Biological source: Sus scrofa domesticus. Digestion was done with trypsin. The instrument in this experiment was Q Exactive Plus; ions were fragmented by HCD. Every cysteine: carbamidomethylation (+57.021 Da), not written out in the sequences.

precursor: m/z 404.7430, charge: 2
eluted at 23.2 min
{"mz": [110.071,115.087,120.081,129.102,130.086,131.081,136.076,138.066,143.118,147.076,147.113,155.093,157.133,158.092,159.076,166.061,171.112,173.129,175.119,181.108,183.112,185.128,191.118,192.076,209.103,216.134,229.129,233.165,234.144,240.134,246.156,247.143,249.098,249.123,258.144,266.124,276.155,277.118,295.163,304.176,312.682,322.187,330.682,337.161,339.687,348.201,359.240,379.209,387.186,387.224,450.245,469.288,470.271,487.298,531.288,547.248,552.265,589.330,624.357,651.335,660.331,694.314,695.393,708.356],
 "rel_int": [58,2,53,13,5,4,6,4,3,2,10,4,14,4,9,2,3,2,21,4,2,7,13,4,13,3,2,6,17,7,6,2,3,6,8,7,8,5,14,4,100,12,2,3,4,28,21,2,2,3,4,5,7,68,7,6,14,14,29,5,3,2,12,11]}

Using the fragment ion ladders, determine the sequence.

At charge 2+, a precursor m/z of 404.7430 gives a neutral mass of 807.471 Da.

Reading from the C-terminal end, the y series starts at water plus a proton (19.018):
y1 175.119: +156.101 = R
y2 246.156: +71.037 = A
y3 359.240: +113.084 = L/I
y4 487.298: +128.058 = Q
y5 624.357: +137.059 = H
y6 695.393: +71.036 = A
From: last y ion; to: whole peptide (MH+); difference: 113.09 = L/I

b ladder, starting at 1.007 for a proton, read from the N-terminus:
b2 185.128: +184.121 = a mass that would fit A + L/I
b3 322.187: +137.059 = H
b4 450.245: +128.058 = Q
Subtracting water and the last b ion from MH+: 340.22 = a gap (residues unknown)

The matched sequence, LAHQLAR, has a theoretical mass of 807.472 Da. The ladders do not distinguish L from I.

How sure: 0.99
Fragment assignments: 175.119: y(1), 246.156: y(2), 359.240: y(3), 487.298: y(4), 624.357: y(5), 312.682: y(5)^2+, 695.393: y(6), 348.201: y(6)^2+, 185.128: b(2), 322.187: b(3), 450.245: b(4), 158.092: y(1)-17, 229.129: y(2)-17, 469.288: y(4)-18, 470.271: y(4)-17, 339.687: y(6)-17^2+, 304.176: b(3)-18, 157.133: a(2), 181.108: internal-AH-28, 209.103: internal-AH, 266.124: internal-HQ, 337.161: internal-AHQ, 379.209: internal-HQL, 110.071: H immonium